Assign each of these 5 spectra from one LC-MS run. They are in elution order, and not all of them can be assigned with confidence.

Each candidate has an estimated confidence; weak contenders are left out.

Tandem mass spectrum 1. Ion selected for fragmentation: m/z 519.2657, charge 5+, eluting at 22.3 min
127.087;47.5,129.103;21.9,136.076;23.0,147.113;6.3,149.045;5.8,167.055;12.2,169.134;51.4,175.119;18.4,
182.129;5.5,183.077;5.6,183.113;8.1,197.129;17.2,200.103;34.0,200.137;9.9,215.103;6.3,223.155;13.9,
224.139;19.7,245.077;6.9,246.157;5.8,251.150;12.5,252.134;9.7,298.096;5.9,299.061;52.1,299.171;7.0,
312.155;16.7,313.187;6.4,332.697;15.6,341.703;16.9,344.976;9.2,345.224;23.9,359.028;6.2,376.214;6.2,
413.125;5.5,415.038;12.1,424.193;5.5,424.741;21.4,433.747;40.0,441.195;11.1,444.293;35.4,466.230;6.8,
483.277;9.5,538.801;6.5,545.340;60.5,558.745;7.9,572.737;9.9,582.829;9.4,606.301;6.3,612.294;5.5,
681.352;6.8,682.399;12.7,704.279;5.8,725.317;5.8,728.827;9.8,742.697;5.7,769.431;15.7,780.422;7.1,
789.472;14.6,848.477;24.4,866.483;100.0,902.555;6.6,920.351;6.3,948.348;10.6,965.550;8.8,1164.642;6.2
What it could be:
- (carb)-KPVDEYKDC(cam)HLAQVPSHTVVAR [toss-up, 40%]
Explained peaks:
136.076,Imm-Y
169.134,internal-PV-CO
175.119,y1
197.129,internal-PV
200.103,internal-AQ
215.103,internal-VD
245.077,internal-DE
246.157,y2
251.150,b2-H2O
252.134,b2-NH3
298.096,internal-C(cam)H
299.171,internal-AQV
312.155,internal-PVD
313.187,internal-LAQ
332.697,y6-H2O^2+
341.703,y6^2+
345.224,y3
376.214,y7-H2O^2+
413.125,internal-DC(cam)H
424.741,y8-H2O^2+
433.747,y8^2+
441.195,internal-PVDE
444.293,y4
466.230,b4-NH3
483.277,y9^2+
538.801,y10-NH3^2+
545.340,y5
582.829,y11^2+
612.294,b5
682.399,y6
769.431,y7
848.477,y8-H2O
866.483,y8
965.550,y9
1164.642,y11

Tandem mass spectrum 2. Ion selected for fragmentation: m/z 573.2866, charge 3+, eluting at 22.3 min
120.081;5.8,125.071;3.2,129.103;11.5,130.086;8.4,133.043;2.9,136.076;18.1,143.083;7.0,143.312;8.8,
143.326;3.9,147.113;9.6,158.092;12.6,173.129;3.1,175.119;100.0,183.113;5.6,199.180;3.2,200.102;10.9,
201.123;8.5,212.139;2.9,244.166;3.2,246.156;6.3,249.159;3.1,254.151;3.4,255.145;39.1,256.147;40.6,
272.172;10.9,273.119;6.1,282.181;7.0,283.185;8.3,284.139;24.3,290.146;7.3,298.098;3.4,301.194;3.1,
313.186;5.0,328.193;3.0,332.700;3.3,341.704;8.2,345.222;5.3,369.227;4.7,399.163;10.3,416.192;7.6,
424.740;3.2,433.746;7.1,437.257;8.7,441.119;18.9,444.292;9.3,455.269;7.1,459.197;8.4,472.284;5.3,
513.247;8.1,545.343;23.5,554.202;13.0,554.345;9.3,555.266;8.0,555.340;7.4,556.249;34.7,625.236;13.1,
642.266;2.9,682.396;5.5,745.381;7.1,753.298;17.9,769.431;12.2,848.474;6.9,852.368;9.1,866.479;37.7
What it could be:
- (fo)-DC(cam)HLAQVPSHTVVAR [very likely, 85%]
Explained peaks:
133.043,Imm-C(cam)
158.092,y1-NH3
173.129,internal-TV-CO
175.119,y1
183.113,internal-TV-H2O
200.102,internal-AQ
201.123,internal-TV
246.156,y2
298.098,internal-C(cam)H
313.186,internal-LAQ
328.193,y3-NH3
332.700,y6-H2O^2+
341.704,y6^2+
345.222,y3
424.740,y8-H2O^2+
433.746,y8^2+
441.119,b3
444.292,y4
545.343,y5
554.202,b4
625.236,b5
682.396,y6
753.298,b6
769.431,y7
848.474,y8-H2O
852.368,b7
866.479,y8

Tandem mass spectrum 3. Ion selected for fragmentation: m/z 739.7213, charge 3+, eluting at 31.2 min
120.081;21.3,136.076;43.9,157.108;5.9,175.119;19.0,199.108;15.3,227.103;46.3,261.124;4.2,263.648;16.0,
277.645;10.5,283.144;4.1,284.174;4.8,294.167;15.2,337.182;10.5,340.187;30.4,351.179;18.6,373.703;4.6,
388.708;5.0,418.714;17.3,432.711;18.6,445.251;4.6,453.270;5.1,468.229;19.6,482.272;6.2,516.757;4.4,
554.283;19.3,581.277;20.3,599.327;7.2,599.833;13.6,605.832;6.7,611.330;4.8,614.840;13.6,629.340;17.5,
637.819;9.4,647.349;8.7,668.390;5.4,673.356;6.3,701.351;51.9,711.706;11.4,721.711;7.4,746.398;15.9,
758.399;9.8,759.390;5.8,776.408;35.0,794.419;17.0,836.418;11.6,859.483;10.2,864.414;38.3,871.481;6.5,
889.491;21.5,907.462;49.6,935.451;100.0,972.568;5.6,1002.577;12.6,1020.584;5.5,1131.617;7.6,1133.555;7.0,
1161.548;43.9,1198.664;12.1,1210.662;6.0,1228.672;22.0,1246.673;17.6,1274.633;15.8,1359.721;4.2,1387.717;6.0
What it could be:
- RHPYFYAPELLFFAK(hex)R [very likely, 85%]
Explained peaks:
120.081,Imm-F
136.076,Imm-Y
157.108,y1-H2O
175.119,y1
199.108,internal-PE-CO
227.103,internal-PE
261.124,internal-PY
277.645,b4^2+
294.167,b2
340.187,internal-PEL
351.179,b5^2+
432.711,b6^2+
453.270,internal-PELL
468.229,b7^2+
516.757,b8^2+
554.283,b4
581.277,b9^2+
637.819,b10^2+
673.356,a5
701.351,b5
836.418,a6
864.414,b6
907.462,a7
935.451,b7
1133.555,a9
1161.548,b9
1274.633,b10
1359.721,a11
1387.717,b11

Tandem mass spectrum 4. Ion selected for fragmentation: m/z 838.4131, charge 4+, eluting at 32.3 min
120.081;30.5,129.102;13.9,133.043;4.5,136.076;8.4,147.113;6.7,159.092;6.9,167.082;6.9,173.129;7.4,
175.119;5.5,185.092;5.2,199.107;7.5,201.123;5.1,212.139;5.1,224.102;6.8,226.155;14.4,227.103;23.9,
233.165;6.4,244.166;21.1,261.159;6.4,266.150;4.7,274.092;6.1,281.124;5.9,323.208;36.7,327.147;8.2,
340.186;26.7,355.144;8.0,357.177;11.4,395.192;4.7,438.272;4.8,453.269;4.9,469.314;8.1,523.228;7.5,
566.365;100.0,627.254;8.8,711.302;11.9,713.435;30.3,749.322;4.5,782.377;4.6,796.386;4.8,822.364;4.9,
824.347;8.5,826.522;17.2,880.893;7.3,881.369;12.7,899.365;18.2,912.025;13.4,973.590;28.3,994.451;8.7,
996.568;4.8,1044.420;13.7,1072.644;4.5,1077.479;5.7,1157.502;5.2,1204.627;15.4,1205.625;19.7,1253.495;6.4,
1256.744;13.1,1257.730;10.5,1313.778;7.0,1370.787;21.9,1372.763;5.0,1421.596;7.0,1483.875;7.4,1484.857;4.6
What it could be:
- SC(cam)DKTHTC(cam)PPC(cam)P(ox)APELLGGPSVFLFPPKPK [long shot, 10%]
- SC(cam)DKTHTC(cam)P(ox)PC(cam)PAPELLGGPSVFLFPPKPK [long shot, 10%]
- SC(cam)DKTHTC(cam)PP(ox)C(cam)PAPELLGGPSVFLFPPKPK [long shot, 10%]
- SC(cam)DKTH(ox)TC(cam)PPC(cam)PAPELLGGPSVFLFPPKPK [long shot, 5%]
The peaks do not settle the modification site.
Explained peaks for the leading candidate:
120.081,Imm-F
129.102,y1-H2O
133.043,Imm-C(cam)
147.113,y1
185.092,internal-P(ox)A
199.107,internal-PE-CO
226.155,y2-H2O
227.103,internal-PE
233.165,internal-FL-CO
244.166,y2
261.159,internal-FL
323.208,internal-PPK
340.186,internal-PEL
355.144,internal-C(cam)PP
453.269,internal-PELL
469.314,y4
566.365,y5
713.435,y6
826.522,y7
912.025,y17^2+
973.590,y8
1072.644,y9
1256.744,y11
1313.778,y12
1370.787,y13
1483.875,y14

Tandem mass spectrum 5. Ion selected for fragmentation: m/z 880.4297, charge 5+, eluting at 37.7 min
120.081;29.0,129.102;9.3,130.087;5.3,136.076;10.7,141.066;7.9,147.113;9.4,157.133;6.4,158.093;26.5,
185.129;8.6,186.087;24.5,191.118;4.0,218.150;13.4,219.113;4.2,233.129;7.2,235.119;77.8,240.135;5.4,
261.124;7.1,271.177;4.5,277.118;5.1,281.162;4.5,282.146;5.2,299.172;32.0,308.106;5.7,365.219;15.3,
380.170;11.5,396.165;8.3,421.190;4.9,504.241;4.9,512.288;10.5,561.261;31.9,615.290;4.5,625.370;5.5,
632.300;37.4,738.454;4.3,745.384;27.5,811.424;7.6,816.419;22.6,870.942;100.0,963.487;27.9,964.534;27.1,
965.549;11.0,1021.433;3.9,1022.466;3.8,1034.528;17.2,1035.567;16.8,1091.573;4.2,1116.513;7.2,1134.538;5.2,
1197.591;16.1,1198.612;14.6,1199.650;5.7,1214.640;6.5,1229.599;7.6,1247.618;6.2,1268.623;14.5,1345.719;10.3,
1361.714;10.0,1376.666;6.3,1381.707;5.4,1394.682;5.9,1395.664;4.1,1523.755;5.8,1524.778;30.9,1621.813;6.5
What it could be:
- NALFC(cam)LESAWKTAQ(deam)EGDHGSHVYTKALLAYAFALAGNQDK with an M+1 precursor [toss-up, 60%]
- NALFC(cam)LESAWKTAQEGDHGSHVYTKALLAYAFALAGNQDK with an M+2 precursor [long shot, 25%]
The 1 Da shift has two readings: isotope or deamidation.
Explained peaks for the leading candidate:
120.081,Imm-F
129.102,y1-H2O
130.087,y1-NH3
136.076,Imm-Y
147.113,y1
157.133,internal-AL-CO
158.093,a2
185.129,internal-AL
186.087,b2
191.118,internal-AF-CO
219.113,internal-AF
271.177,a3
281.162,b3-H2O
282.146,b3-NH3
299.172,b3
308.106,internal-FC(cam)
421.190,internal-LFC(cam)
504.241,y4
561.261,y5
632.300,y6
745.384,y7
816.419,y8
963.487,y9
1034.528,y10
1197.591,y11
1268.623,y12
1381.707,y13

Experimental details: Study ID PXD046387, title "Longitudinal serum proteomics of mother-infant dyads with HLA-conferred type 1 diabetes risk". Sample organism: Homo sapiens. The protein sample was treated with trypsin for digestion. Fragmentation by HCD; spectra measured on Q Exactive HF.